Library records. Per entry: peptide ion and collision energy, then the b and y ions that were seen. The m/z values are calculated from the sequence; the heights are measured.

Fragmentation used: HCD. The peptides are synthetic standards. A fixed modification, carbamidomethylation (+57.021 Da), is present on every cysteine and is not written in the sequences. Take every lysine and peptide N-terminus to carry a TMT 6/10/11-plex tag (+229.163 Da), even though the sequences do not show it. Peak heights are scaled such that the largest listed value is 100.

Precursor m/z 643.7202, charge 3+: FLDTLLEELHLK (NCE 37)
313.713	63	y3^2+
370.255	11	y4^2+
376.276	75	y1
434.776	5	y5^2+
489.360	100	y2
499.298	4	y6^2+
555.840	3	y7^2+
605.350	24	b3
626.419	68	y3
662.906	2	y9^2+
706.397	44	b4
720.419	2	y10^2+
720.900	8	b10^2+
739.503	18	y4
777.442	2	b11^2+
819.481	76	b5
868.545	12	y5
932.565	31	b6
997.588	12	y6
1061.608	28	b7
1110.672	5	y7
1190.651	45	b8
1303.735	18	b9

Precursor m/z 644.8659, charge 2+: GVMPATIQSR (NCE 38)
175.119	60	y1
262.151	15	y2
287.192	55	b1
386.260	95	b2
386.719	2	y7^2+
390.210	10	y3
503.294	7	y4
517.301	100	b3
604.341	6	y5
614.353	5	b4
675.378	6	y6
685.390	32	b5
772.431	57	y7
786.438	46	b6
899.522	13	b7
903.472	25	y8
1002.540	8	y9
1027.581	6	b8

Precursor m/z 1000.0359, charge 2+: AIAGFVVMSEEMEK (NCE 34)
301.207	84	b1
376.276	75	y1
414.291	100	b2
485.328	76	b3
505.318	26	y2
542.350	41	b4
636.359	35	y3
689.418	73	b5
765.401	29	y4
788.487	74	b6
887.555	57	b7
894.444	17	y5
981.476	41	y6
1018.596	26	b8
1105.628	5	b9
1112.516	43	y7
1211.585	41	y8
1234.670	7	b10
1310.653	20	y9
1363.713	12	b11
1457.722	8	y10
1494.753	4	b12
1514.743	17	y11
1585.780	15	y12
1623.796	5	b13
1698.864	6	y13

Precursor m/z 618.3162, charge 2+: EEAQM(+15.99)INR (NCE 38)
175.119	100	y1
289.162	18	y2
359.213	48	b1
402.246	18	y3
488.255	58	b2
549.281	3	y4
559.292	55	b3
687.351	99	b4
748.377	8	y6
834.386	26	b5
877.420	6	y7
947.471	8	b6
1061.513	7	b7

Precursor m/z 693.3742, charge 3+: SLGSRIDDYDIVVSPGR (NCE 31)
175.119	13	y1
329.193	6	y3
365.724	6	b5^2+
416.225	9	y4
430.286	2	b2
479.780	51	b7^2+
487.308	2	b3
515.294	12	y5
537.293	100	b8^2+
614.362	14	y6
618.825	5	b9^2+
676.338	90	b10^2+
727.446	43	y7
732.880	16	b11^2+
782.414	21	b12^2+
831.949	15	b13^2+
842.473	9	y8
875.465	19	b14^2+
881.460	5	y16^2+
952.502	7	b16^2+
1005.536	45	y9
1120.563	23	y10
1235.590	3	y11
1348.674	4	y12